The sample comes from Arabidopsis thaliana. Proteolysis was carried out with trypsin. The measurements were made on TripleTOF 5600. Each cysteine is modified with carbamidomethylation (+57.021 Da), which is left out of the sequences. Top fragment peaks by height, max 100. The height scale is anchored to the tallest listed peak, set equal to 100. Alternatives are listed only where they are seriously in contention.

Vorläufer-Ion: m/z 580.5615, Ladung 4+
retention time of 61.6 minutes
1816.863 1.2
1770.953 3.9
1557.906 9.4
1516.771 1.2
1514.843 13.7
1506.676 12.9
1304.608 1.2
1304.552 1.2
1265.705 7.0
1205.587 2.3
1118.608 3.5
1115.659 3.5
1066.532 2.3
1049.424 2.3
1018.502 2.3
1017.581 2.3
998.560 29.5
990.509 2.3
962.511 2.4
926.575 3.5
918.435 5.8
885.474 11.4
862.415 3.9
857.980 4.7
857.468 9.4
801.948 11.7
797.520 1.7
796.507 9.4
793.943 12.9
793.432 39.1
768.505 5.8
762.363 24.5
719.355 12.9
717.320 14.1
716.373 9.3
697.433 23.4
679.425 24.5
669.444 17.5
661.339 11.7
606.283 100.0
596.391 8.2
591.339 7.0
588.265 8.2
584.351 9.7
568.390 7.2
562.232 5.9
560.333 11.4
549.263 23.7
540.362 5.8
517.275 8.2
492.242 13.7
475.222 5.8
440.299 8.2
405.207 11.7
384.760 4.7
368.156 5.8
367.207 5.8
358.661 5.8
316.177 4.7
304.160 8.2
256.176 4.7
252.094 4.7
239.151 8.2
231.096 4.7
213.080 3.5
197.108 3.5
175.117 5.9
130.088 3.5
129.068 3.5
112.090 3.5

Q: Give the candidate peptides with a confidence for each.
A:
* IGIRGVTVSDVRGFGAQGGSTER (0.99)

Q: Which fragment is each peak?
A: y6+ (606.283), b16++ (793.432), b10+ (998.560), b7-H2O+ (679.425), y15++ (762.363), y5+ (549.263), b7+ (697.433), a7+ (669.444), y7-NH3+ (717.320), y4+ (492.242), b15+ (1514.843), y15-NH3+ (1506.676), y3+ (405.207), y13++ (661.339), b8+ (796.507), b17++ (857.468), y2+ (304.160), b4+ (440.299), y6-H2O+ (588.265), b6+ (596.391), a6+ (568.390), y1+ (175.117), y4-NH3+ (475.222), a8+ (768.505), int. TE (231.096), int. VR (256.176), b18+ (1770.953), y9+ (862.415), y20++ (1018.502), y21-NH3++ (1066.532), y12-NH3+ (1205.587)